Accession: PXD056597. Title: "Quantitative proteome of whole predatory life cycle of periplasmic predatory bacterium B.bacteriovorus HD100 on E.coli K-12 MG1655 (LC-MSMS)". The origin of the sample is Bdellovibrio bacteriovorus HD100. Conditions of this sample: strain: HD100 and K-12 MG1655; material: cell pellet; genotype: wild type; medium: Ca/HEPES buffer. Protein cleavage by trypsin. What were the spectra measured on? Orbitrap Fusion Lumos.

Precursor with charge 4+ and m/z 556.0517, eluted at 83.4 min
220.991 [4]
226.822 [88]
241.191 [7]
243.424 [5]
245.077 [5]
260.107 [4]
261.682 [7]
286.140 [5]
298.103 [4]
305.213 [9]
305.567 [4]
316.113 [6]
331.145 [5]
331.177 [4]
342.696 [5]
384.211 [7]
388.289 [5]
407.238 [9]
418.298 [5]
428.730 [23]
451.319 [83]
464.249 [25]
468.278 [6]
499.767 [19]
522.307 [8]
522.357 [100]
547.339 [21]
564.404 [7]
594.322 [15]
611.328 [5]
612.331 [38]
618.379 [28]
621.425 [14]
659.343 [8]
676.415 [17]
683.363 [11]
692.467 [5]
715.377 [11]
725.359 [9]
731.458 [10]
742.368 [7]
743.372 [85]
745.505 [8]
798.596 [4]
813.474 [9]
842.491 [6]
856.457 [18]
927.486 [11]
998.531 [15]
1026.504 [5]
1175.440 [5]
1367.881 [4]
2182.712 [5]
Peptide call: [TMTpro]-YGSMIAAMGVEDAVAK[TMTpro]
Conf.: favoured
Competing matches: [TMTpro]-YGSMLAAMGVEDAVAK[TMTpro] [outside chance]
Precursor neutral mass: 2220.178 Da
Ion assignments for the leading candidate:
mz,ion
245.077,int ED
260.107,int AMG
261.682,y2++
286.140,int GVE
298.103,int EDA-H2O
305.213,tag ion
316.113,int EDA
331.145,int AAMG
451.319,y1+
468.278,b1+
522.357,y2+
594.322,b3-H2O+
612.331,b3+
621.425,y3+
692.467,y4+
715.377,a4+
725.359,b4-H2O+
743.372,b4+
856.457,b5+
927.486,b6+
998.531,b7+